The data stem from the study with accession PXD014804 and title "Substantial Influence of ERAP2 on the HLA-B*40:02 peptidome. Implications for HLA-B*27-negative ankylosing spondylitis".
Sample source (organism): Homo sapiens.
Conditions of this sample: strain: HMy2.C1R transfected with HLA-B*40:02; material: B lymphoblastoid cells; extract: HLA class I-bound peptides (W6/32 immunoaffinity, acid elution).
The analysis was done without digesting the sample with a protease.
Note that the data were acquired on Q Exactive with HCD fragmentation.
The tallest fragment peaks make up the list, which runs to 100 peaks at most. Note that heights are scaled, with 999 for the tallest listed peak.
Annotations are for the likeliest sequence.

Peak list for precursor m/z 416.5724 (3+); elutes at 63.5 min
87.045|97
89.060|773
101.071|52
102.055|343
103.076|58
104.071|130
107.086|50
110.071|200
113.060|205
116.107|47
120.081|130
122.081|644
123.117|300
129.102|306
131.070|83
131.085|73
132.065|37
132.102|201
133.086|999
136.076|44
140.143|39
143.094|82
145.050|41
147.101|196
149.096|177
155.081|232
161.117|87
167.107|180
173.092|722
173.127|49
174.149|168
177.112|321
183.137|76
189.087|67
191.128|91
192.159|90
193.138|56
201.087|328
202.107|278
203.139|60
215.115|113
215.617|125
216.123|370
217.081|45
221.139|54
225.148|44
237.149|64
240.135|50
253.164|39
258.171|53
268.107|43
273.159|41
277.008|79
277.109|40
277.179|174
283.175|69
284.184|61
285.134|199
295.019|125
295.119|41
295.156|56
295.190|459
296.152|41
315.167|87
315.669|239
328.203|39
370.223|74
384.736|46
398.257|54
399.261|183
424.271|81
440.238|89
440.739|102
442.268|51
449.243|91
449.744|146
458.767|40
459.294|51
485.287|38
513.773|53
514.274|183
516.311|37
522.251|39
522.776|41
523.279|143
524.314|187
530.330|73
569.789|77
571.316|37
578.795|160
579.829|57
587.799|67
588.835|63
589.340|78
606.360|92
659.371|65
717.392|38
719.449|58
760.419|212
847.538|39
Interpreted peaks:
- y1, 132.102
- y2, 203.139
- y4, 459.294
- y5, 606.360
- y6, 719.449
- y7, 847.538
- y7++, 424.271
- y9++, 524.314
- y10++, 588.835
- b2, 201.087
- y4-NH3, 442.268
- y5-NH3, 589.340
- y10-H2O++, 579.829
- a2, 173.092
- Imm-Q, 101.071
- Imm-E, 102.055
- Imm-F, 120.081
Peptide matches:
#1 AEAEKLFKQAL: 0.99
Modifications: none
Monoisotopic mass: 1246.6921 Da
Mass error: +2.6 ppm
Intensity explained: 19%